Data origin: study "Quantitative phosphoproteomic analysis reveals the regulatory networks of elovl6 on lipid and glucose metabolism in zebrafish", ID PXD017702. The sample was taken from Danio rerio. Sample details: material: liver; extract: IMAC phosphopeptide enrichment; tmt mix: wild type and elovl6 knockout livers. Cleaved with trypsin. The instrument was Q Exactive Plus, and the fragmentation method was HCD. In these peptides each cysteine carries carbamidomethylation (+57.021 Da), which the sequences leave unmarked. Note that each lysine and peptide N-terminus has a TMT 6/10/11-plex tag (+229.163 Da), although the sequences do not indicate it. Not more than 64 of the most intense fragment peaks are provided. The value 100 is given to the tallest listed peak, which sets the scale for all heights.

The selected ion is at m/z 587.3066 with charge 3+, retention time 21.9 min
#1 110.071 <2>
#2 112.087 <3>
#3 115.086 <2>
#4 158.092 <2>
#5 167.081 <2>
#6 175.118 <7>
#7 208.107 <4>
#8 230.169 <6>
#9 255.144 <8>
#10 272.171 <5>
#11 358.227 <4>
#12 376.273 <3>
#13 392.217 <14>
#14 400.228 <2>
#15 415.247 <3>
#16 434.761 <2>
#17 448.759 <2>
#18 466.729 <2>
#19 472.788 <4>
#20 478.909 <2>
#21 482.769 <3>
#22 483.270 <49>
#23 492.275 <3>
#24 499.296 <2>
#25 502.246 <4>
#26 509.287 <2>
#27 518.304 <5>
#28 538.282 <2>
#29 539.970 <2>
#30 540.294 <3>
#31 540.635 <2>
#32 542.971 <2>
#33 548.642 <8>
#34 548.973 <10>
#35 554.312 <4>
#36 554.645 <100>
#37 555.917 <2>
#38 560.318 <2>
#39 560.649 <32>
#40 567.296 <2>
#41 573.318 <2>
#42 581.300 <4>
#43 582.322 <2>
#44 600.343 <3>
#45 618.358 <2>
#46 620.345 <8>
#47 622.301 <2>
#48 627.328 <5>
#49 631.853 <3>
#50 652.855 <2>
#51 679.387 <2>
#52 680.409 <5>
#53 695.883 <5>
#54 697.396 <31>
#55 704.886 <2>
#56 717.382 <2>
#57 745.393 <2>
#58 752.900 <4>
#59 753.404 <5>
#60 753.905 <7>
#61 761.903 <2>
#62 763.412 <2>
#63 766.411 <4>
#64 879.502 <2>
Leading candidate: QGPDRLS[Phospho]PTVQPR
Reliability: 99%
Modified residues: phosphorylation on S7 | Formula: C69[13C]4H124N22[15N]O25P | Theoretical neutral mass: 1758.8981 Da | Backbone bonds with an ion: 11 of 12 | Protein: Serine/threonine-protein kinase PRP4 homolog (prpf4ba, B0V1K6) | Residues: 340-352 | Protein's organism: Danio rerio | Observed mass: 1758.898 Da | Order taken from the database: P3-D4
Annotated peaks: 112.087 = imm R-NH3, 158.092 = y1-NH3, 175.118 = y1, 230.169 = tag ion, 255.144 = y2-NH3, 272.171 = y2, 358.227 = b1, 392.217 = b5 2+, 400.228 = y3, 415.247 = b2, 448.759 = b6 2+, 483.270 = b7-H3PO4 2+, 499.296 = y4, 518.304 = y9-H3PO4 2+, 554.645 = parent-H3PO4 3+, 567.296 = y9 2+, 581.300 = parent-H2O 3+, 582.322 = b9-H3PO4 2+, 600.343 = y5, 622.301 = b9-H2O 2+, 627.328 = b4, 631.853 = b10-H3PO4 2+, 652.855 = y12-H3PO4 2+, 679.387 = y6-H2O, 695.883 = b11-H3PO4 2+, 697.396 = y6